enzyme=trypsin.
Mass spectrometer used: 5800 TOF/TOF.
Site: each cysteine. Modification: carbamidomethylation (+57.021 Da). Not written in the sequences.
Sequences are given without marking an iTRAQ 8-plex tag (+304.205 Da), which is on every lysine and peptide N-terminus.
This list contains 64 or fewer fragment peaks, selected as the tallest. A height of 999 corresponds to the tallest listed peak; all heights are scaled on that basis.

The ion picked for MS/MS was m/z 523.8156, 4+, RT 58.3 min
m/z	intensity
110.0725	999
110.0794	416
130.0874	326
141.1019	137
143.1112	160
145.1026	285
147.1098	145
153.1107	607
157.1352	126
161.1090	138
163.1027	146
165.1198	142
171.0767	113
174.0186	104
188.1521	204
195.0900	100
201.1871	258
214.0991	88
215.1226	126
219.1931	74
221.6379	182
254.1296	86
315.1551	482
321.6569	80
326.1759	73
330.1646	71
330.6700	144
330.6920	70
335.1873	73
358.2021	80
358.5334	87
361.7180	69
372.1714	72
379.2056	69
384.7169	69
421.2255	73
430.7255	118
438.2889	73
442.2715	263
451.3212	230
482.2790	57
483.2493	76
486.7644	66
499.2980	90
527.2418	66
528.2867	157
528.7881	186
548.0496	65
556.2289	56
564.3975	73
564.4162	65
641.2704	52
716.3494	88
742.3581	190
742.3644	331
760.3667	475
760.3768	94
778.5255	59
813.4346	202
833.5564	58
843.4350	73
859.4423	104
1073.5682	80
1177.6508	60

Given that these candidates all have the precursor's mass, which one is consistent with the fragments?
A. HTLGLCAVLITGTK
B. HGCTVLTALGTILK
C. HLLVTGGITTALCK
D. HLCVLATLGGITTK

B.

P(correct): 99%
Assignments: 110.07 [Imm-H], 221.64 [b1++], 330.16 [b3++], 421.23 [b5-H2O++], 442.27 [b1+], 451.32 [y1+], 486.76 [b6++], 499.30 [b2+], 528.29 [b7-H2O++], 528.79 [b7-H2O++ isotope], 564.40 [y2+], 742.36 [b4-H2O+], 760.37 [b4+], 778.53 [y4+], 859.44 [b5+], 1073.57 [b7+]